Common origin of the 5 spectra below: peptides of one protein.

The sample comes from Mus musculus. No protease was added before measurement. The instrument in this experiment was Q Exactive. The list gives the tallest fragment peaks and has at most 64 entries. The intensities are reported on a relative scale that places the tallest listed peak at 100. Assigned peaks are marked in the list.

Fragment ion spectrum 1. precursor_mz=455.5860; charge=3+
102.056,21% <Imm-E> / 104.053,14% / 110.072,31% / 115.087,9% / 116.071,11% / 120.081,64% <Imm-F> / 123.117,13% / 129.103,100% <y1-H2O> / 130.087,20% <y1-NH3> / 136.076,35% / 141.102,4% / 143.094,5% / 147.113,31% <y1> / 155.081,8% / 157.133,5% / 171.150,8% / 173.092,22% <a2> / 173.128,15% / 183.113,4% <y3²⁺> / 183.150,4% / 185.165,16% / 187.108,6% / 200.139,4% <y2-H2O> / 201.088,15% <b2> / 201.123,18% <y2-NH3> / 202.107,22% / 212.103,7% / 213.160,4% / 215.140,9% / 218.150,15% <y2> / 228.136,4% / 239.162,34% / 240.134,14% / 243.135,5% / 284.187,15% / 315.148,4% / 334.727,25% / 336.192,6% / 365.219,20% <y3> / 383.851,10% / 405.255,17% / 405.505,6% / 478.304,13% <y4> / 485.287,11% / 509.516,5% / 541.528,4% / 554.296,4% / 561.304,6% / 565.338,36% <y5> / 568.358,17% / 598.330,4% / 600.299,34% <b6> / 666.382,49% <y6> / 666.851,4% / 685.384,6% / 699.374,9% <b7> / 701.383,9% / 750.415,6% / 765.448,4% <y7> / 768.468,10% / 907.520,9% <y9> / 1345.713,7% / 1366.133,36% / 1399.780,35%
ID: AEEKAAVTSLFAK
Conf.: 0.99

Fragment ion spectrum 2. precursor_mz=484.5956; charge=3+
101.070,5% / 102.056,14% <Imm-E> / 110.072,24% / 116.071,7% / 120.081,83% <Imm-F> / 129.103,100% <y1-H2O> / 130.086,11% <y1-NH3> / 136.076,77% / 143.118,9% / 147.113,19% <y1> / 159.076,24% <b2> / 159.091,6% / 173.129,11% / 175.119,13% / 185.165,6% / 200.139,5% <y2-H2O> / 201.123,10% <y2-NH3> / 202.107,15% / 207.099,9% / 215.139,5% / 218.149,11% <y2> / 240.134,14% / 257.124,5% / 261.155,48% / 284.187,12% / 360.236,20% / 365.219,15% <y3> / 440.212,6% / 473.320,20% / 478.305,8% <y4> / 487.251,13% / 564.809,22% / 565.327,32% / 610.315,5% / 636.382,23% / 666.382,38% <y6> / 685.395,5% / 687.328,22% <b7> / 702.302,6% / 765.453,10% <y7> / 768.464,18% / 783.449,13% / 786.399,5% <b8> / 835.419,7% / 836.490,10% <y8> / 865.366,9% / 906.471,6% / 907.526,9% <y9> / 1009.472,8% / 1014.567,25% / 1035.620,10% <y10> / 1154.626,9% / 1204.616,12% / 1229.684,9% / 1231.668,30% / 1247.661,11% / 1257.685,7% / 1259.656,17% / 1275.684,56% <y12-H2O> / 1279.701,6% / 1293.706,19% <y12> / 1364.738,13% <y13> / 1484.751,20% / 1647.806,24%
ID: SAEEKAAVTSLFAK
Conf.: 0.99

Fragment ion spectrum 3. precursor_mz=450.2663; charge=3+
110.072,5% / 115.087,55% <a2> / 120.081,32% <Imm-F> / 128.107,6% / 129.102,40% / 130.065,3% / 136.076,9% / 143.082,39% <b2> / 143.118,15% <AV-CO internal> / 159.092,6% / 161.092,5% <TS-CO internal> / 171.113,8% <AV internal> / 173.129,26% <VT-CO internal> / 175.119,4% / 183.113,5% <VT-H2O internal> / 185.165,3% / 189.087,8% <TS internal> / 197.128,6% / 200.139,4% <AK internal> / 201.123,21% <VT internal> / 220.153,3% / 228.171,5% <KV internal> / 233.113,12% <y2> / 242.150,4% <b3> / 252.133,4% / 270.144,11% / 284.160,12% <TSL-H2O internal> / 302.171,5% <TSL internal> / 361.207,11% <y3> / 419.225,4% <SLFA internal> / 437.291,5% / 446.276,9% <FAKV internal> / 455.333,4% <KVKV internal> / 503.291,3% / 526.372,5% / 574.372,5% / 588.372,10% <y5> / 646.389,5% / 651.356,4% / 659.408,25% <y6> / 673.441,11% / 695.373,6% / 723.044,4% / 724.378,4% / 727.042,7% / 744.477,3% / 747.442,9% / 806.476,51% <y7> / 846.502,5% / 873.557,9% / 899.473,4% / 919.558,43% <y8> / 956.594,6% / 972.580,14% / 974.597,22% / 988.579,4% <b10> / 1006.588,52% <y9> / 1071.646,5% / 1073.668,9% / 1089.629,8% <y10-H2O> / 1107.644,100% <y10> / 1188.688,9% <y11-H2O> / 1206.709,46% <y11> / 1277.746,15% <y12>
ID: AAVTSLFAKVKVD
Conf.: 0.99

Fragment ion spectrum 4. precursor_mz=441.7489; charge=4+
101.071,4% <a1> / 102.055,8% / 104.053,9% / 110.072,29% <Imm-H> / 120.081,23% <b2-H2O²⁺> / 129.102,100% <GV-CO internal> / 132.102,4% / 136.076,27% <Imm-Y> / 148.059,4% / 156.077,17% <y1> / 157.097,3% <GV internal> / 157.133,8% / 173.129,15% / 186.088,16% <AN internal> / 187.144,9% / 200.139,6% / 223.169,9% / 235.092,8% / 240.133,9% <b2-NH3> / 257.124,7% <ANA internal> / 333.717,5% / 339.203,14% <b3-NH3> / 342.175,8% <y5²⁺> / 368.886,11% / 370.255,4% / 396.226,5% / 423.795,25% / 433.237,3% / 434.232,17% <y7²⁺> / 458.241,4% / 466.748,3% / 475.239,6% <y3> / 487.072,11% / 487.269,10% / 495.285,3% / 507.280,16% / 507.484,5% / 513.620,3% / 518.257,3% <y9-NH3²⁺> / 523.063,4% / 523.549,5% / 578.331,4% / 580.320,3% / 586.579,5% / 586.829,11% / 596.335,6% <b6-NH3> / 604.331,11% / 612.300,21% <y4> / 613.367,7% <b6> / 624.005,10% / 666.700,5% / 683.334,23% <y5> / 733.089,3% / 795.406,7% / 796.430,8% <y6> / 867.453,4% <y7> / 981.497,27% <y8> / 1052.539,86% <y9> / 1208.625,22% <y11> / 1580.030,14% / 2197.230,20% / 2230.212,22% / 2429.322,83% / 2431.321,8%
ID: QKVVTGVANALAHRYH
Conf.: 0.99

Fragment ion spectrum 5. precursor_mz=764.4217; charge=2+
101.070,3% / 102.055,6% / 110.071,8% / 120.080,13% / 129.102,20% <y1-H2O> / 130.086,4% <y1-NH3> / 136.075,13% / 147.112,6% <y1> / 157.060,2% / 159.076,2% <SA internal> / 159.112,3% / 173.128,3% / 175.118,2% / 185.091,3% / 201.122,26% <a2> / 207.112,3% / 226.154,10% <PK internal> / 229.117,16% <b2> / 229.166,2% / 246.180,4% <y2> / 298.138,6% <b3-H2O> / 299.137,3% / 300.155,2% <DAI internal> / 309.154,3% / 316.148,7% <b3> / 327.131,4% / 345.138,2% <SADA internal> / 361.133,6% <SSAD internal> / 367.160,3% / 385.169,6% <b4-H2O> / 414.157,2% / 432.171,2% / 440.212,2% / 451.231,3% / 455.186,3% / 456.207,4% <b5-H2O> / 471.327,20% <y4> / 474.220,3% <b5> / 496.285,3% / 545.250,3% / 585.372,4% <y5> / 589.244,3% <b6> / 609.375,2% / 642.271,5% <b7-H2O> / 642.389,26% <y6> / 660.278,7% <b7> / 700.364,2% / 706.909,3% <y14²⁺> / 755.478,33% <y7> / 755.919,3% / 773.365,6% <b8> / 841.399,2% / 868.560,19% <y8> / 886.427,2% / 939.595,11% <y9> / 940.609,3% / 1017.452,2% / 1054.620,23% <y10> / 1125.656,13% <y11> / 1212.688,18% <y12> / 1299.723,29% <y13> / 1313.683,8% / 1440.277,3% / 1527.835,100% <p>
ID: DLSSADAILGNPKVK
Conf.: 0.99

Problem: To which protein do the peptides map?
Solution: Hemoglobin fetal subunit beta (P02081, Bos taurus).

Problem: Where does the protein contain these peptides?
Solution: SAEEKAAVTSLFAK (3-16), AEEKAAVTSLFAK (4-16), AAVTSLFAKVKVD (8-20), DLSSADAILGNPKVK (46-60), QKVVTGVANALAHRYH (130-145).

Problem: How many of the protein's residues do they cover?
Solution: They cover 49 of 145 residues (34%).